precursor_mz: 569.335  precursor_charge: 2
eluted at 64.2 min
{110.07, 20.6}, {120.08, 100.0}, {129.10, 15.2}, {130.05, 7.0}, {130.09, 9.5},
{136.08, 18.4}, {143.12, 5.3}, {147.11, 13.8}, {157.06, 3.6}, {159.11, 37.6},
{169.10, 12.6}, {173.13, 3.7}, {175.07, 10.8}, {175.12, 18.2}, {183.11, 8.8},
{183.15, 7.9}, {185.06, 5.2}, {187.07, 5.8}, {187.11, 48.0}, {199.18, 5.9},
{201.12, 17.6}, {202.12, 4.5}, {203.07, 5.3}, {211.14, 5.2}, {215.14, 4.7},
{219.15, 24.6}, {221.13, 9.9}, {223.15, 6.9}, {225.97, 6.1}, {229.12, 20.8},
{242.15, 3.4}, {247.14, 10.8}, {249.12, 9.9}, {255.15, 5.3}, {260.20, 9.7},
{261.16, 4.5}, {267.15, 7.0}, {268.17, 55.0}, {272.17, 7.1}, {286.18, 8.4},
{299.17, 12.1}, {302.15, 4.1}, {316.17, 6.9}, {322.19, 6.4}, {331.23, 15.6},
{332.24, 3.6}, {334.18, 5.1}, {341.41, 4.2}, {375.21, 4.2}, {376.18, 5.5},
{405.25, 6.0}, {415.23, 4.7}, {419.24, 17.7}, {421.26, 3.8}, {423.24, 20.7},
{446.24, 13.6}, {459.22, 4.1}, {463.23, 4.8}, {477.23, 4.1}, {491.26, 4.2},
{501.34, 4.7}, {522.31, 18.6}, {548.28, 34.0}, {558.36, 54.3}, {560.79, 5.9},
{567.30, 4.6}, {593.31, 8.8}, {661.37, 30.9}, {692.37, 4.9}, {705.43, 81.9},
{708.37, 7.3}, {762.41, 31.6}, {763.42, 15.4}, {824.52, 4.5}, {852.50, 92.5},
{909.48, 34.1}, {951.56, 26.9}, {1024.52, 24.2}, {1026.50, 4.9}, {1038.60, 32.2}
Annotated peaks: 147.11 y1; 260.20 y2; 331.23 y3; 501.34 y5; 558.36 y6; 705.43 y7; 852.50 y8; 951.56 y9; 1038.60 y10; 187.11 b2; 286.18 b3; 129.10 y1-H2O; 130.09 y1-NH3; 169.10 b2-H2O; 268.17 b3-H2O; 415.23 b4-H2O; 159.11 a2; 219.15 internal VF-CO; 247.14 internal VF; 299.17 internal GGLA; 375.21 internal FGGL; 120.08 F immonium
Ranked matches:
1. VSVFFGGLAIK 0.99
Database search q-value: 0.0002

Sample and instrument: Species of origin: Scophthalmus maximus. Protein digestion was performed with trypsin. Fragment spectra were generated by HCD and measured on Q Exactive HF.